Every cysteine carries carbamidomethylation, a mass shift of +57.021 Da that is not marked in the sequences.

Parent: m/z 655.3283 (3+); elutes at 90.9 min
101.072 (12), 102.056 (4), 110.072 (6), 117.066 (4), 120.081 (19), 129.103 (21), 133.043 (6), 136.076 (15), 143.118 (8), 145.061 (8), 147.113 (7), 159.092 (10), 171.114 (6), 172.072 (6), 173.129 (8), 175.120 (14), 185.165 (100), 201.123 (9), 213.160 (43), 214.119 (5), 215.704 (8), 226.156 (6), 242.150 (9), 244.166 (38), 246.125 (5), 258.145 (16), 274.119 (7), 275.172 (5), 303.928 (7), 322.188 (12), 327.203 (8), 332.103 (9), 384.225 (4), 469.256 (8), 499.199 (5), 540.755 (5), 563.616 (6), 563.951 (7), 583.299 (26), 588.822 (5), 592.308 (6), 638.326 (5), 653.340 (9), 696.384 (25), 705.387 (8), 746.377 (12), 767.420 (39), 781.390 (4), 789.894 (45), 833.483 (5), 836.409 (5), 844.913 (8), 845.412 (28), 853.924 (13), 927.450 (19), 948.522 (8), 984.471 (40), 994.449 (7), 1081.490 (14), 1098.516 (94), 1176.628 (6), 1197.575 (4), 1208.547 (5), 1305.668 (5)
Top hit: SGLQSWEDIDKLNSFPK (99%)
PTMs: none
Chemical formula: C88H134N22O29
Bond coverage: 12 of 16
Measured neutral mass: 1962.963 Da
Fragment assignments:
- y1, 147.113
- y2, 244.166
- y5, 592.308
- y6, 705.387
- y7, 833.483
- y8, 948.522
- y10, 1176.628
- y10++, 588.822
- y11, 1305.668
- y11++, 653.340
- y12++, 746.377
- y13++, 789.894
- y14++, 853.924
- b2, 145.061
- b3, 258.145
- y1-H2O, 129.103
- y2-H2O, 226.156
- y14-H2O++, 844.913
- y14-NH3++, 845.412
- a2, 117.066
- imm(Q), 101.072
- imm(E), 102.056
- imm(F), 120.081
- imm(W), 159.092
Likely co-fragmented peptide: LVNGCALNFFR/2 at m/z 655.84, with y1 175.120, b2 213.160, y2 322.188, b3 327.203, b4 384.225, y3 469.256, y4 583.299, y5 696.384, y6 767.420, y7 927.450, y8 984.471, y9 1098.516

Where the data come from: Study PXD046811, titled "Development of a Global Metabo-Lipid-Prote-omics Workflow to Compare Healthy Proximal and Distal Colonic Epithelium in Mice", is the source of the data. Organism: Mus musculus. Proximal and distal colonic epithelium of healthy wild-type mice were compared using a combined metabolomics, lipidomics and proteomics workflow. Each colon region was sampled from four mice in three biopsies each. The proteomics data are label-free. Sample conditions: genotype: wild type; health: healthy. Protease for the digest: trypsin. The measurements used Q Exactive HF-X as the mass spectrometer and HCD for fragmentation.